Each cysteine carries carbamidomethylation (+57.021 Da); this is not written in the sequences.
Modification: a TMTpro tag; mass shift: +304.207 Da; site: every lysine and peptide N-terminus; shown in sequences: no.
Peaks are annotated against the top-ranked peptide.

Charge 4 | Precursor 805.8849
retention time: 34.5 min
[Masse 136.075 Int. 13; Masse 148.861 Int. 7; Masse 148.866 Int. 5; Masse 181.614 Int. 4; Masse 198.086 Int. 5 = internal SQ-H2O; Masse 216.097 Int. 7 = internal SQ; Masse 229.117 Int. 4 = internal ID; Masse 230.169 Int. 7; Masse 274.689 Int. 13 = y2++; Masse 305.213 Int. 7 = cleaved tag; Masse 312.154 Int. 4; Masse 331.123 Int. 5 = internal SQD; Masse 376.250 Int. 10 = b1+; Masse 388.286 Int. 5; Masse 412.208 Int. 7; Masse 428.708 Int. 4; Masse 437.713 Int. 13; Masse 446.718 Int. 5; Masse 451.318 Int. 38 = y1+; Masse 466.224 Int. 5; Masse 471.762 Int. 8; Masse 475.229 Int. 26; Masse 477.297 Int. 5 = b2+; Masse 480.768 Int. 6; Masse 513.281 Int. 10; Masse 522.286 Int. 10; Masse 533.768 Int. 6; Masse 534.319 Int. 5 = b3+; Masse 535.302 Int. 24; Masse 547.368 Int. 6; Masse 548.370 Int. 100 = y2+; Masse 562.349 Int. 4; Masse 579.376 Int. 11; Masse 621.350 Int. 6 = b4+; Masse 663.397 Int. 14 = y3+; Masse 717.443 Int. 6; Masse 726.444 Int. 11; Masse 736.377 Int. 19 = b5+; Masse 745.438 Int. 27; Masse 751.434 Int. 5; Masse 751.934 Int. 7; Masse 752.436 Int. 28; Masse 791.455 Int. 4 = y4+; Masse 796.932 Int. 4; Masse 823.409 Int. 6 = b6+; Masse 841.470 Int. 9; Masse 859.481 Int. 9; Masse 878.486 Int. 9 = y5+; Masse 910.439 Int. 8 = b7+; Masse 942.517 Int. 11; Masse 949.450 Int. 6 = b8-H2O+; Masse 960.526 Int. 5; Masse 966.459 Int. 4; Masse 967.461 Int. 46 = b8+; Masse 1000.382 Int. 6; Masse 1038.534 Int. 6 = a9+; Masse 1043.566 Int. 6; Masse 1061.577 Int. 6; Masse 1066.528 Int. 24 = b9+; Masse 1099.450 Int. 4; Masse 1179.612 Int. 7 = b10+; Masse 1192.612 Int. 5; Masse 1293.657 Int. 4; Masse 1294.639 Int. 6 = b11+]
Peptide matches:
1. ATGSDSSGVIDLTMDDEESGASQDPK (confident)
Mods: only the fixed ones
Molecular formula: C119[13C]14H216N30[15N]4O55S
Calculated mass: 3219.5222 Da
Intensity explained: 51%
Bond coverage: 16 of 25
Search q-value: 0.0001
Organism: Homo sapiens

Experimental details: This sample is of Homo sapiens origin. Recorded for this sample: material: Merkel cell carcinoma cells. enzyme=trypsin. Acquired on Orbitrap Eclipse with HCD.